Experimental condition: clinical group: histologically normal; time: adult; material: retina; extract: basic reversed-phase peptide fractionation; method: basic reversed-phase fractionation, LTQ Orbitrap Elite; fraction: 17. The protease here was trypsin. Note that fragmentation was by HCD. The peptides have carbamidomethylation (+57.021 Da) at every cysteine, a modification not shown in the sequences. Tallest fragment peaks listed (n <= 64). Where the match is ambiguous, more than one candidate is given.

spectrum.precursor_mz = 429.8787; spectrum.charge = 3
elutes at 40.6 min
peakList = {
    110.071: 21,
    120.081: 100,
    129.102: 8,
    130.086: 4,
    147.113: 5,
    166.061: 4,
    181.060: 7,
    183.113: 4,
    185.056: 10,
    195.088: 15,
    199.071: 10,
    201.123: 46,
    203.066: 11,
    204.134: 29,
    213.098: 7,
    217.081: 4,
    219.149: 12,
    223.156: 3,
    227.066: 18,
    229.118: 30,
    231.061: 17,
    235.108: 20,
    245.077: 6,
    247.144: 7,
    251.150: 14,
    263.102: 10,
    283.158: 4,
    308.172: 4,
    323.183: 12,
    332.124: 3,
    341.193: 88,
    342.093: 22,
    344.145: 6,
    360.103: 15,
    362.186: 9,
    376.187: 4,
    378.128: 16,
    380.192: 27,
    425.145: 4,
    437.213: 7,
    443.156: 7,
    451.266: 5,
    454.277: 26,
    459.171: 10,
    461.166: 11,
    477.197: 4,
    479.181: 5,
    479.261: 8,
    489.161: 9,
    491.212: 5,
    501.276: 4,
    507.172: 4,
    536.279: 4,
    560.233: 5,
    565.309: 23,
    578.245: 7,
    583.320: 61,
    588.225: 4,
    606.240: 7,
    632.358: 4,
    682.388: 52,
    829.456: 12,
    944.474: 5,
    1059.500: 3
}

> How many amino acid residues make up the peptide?
Residues: 11.

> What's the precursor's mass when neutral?
1286.614 Da, which is the difference m/z − 1.00728 multiplied by 3.

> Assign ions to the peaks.
y1 (147.113), y2 (204.134), y3 (341.193), y4 (454.277), y5 (583.320), y6 (682.388), y7 (829.456), b2 (229.118), b3 (344.145), b4 (459.171), b5 (606.240), y1-H2O (129.102), y1-NH3 (130.086), y3-H2O (323.183), y5-H2O (565.309), y5-H2O^2 (283.158), b5-H2O (588.225), a2 (201.123), a5 (578.245), internal-HG (195.088), internal-DD-CO (203.066), internal-Q[Deamidated]D-CO (217.081), internal-FV-CO (219.149), internal-IH-CO (223.156), internal-DD (231.061), internal-DF-CO (235.108), internal-Q[Deamidated]D (245.077), internal-FV (247.144), internal-IH (251.150), internal-DF (263.102), internal-IHG (308.172), internal-Q[Deamidated]DD (360.103), internal-FVE (376.187), internal-DDF (378.128), internal-EIH (380.192), internal-EIHG (437.213), internal-DDFV (477.197), internal-VEIH (479.261), internal-DFVE (491.212), internal-Q[Deamidated]DDF (507.172), immonium H (110.071), immonium F (120.081)

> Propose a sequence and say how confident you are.
VQ[Deamidated]DDFVEIHGK
Probability: 99%

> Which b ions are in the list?
b2, b3, b4 and b5.

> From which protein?
Alpha-crystallin A chain (CRYAA, P02489), residues 89 to 99.

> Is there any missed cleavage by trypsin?
No, none.